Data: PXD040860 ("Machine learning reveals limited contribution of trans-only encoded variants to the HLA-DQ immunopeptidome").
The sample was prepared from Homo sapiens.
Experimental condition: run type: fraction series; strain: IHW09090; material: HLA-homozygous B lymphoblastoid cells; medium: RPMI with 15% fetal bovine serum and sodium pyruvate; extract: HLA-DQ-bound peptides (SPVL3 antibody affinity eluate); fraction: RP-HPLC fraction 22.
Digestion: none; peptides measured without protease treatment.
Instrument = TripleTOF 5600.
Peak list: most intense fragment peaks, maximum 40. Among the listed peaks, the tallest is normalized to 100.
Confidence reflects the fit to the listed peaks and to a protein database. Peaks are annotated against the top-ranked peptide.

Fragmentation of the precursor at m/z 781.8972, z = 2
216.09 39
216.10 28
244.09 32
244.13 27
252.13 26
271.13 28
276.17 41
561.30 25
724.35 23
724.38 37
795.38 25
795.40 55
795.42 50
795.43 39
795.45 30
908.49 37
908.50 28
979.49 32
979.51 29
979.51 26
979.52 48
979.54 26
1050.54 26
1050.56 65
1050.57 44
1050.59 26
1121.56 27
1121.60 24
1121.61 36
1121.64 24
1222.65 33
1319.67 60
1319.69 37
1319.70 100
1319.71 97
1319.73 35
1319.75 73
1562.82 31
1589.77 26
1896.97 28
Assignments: y(2) = 276.17, y(5) = 561.30, y(6) = 724.35, y(7) = 795.40, y(8) = 908.49, y(9) = 979.52, y(10) = 1050.56, y(11) = 1121.60, y(12) = 1222.65, y(13) = 1319.69, b(2) = 244.09, a(2) = 216.10, int. TAA = 244.13
Rank 1: NEPTAAAIAYGLDRT - very high
Mods: none; Explained intensity: 31%; Cleavages seen: 10 of 14; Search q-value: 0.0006; Source protein: Heat shock 70 kDa protein 1A (HSPA1A, P0DMV8); Measured neutral mass: 1561.780 Da; Residues whose order the peaks leave open: N1-E2, G11-D13, R14-T15